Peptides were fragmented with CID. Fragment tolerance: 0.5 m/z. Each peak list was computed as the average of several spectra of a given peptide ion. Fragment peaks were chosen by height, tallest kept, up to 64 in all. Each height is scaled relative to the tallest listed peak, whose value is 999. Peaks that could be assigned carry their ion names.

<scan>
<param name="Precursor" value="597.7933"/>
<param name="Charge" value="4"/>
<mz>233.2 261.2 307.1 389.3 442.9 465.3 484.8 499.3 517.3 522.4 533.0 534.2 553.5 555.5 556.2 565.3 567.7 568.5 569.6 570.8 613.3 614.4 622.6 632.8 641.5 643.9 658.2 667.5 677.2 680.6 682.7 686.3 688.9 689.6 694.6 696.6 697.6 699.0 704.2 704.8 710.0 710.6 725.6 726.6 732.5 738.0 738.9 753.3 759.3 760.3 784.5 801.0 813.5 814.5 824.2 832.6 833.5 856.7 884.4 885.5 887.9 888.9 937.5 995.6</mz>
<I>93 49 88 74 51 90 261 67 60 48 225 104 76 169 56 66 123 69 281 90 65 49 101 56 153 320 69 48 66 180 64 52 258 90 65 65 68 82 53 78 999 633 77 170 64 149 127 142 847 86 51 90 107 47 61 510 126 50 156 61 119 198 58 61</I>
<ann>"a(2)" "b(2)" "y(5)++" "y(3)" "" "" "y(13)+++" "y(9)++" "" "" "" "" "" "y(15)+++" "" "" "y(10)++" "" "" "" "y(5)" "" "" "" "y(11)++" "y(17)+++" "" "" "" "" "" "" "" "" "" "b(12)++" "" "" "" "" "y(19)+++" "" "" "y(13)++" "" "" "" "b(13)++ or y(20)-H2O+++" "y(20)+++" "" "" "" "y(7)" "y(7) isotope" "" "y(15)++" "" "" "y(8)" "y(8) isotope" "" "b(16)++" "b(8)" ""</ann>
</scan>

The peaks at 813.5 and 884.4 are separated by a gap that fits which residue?
Subtraction gives 70.9, which matches the residue mass of alanine (A) (71.0).

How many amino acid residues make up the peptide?
It has 21 residues.

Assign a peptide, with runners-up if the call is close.
1) IFAQHQPDAVM[+15.9949]HLAAESHVDR [99%]

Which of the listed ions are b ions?
b2, b8, b12 and b16.

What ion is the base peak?
The m/z 710.0 peak is y(19)+++, meaning the last 19 residues (AQHQPDAVMHLAAESHVDR), charge 3+.

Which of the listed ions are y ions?
y3, y5, y7, y8, y9, y10, y11, y13, y15, y17, y19 and y20.

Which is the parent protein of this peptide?
dTDP-glucose 4,6-dehydratase 1 (rfbB, P37759), residues 68 to 88.